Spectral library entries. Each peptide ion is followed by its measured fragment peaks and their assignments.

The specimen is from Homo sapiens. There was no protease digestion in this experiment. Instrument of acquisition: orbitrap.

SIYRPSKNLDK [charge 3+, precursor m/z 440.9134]
104.05 | 3
130.09 | 5 y1-NH3
136.08 | 6 imm. Y
147.11 | 6 y1
150.06 | 17
173.13 | 52 a2
182.08 | 3
201.12 | 5 b2
207.11 | 3
208.86 | 2
208.87 | 2
239.09 | 3
241.07 | 3
241.10 | 3
245.11 | 2 y2-NH3
247.11 | 7
257.20 | 12
262.14 | 5 y2
265.12 | 11
295.09 | 3
303.15 | 5
313.12 | 3
315.22 | 3
320.17 | 3 internal YR
371.11 | 3
405.12 | 3
414.13 | 3
423.21 | 5
489.27 | 2 y4
552.30 | 4 y9-NH3 2+
561.31 | 5
655.18 | 5
723.20 | 6
791.23 | 11
801.45 | 3 y7
974.50 | 20
992.52 | 2
1102.59 | 10
1120.61 | 100 y9
1233.70 | 9 y10
How sure: very high, 99%

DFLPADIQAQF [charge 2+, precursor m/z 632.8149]
88.51 | 1
89.07 | 2
101.07 | 11 imm. Q
120.08 | 37 imm. F
136.08 | 2
138.49 | 2
166.09 | 31 y1
169.10 | 2 internal PA
200.10 | 21 internal QA
201.75 | 2
208.67 | 8
208.68 | 9
235.11 | 81 a2
242.15 | 3 internal IQ
246.17 | 2
262.07 | 2
263.10 | 100 b2
276.13 | 21 y2-H2O
277.12 | 15 y2-NH3
284.12 | 31 internal PAD
294.14 | 3 y2
298.66 | 4
311.14 | 3
348.16 | 2 y3-NH3
369.21 | 11
376.19 | 5 b3
386.21 | 3
397.21 | 17 internal LPAD
473.24 | 3 b4
525.27 | 32 internal PADIQ
578.29 | 4
579.28 | 3
596.31 | 20 internal PADIQA
613.33 | 4
619.13 | 3
677.33 | 5
724.36 | 17
889.44 | 31 y8
914.43 | 4
1052.32 | 4
How sure: very high, 99%

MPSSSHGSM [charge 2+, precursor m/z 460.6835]
70.07 | 32 imm. P
84.08 | 5
86.10 | 14
104.05 | 61 imm. M
129.10 | 7
132.10 | 6
136.08 | 8
150.06 | 7 y1
181.10 | 4
185.09 | 4
199.18 | 10
201.11 | 6 a2
227.18 | 6
235.09 | 12
378.20 | 4
431.17 | 7 y4
438.72 | 4
496.22 | 7 internal PSSSH
511.30 | 4
605.24 | 5 y6
608.35 | 4
640.27 | 13
671.36 | 17
692.27 | 18 y7
730.40 | 23
740.38 | 6
758.39 | 43
771.31 | 15 b8
773.40 | 7
789.32 | 95 y8
848.46 | 11
863.45 | 5
891.44 | 5
893.46 | 100
920.54 | 6
921.45 | 26
1027.58 | 5
1126.65 | 5
1155.68 | 11
1254.74 | 10
How sure: very high, 99%

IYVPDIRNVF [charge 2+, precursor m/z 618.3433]
86.10 | 8 imm. L/I
120.08 | 7 imm. F
136.08 | 10 imm. Y
166.09 | 3 y1
213.09 | 3 internal PD
249.16 | 34 a2
263.10 | 1
276.13 | 2
277.15 | 51 b2
280.13 | 1
312.16 | 3 internal VPD
334.20 | 2
376.22 | 2 b3
390.18 | 1
535.30 | 1 y4
648.38 | 46 y5
683.33 | 1
695.39 | 3 internal PDIRNV
763.41 | 5 y6
860.46 | 100 y7
959.53 | 22 y8
1122.59 | 3 y9
How sure: very high, 98%

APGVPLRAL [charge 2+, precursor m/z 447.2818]
70.07 | 14 imm. P
72.08 | 5 imm. V
86.10 | 21 imm. L/I
104.05 | 11
126.24 | 1
129.10 | 5
132.10 | 3 y1
141.10 | 8 a2
155.08 | 7
169.10 | 9 b2
185.13 | 6 y2-H2O
226.12 | 2 b3
245.19 | 2
254.15 | 6 internal PGV
263.14 | 10
297.19 | 7
310.60 | 1
326.22 | 4
361.03 | 10
368.76 | 7
381.25 | 7
382.76 | 2
403.79 | 2
408.73 | 2
409.26 | 2
429.26 | 2
433.76 | 3
438.81 | 2
538.34 | 2
569.38 | 38 y5
591.77 | 2
649.39 | 36
651.43 | 3
720.46 | 2
725.47 | 3 y7
734.48 | 10
762.47 | 6
865.52 | 100
893.51 | 18
917.06 | 3
How sure: high, 90%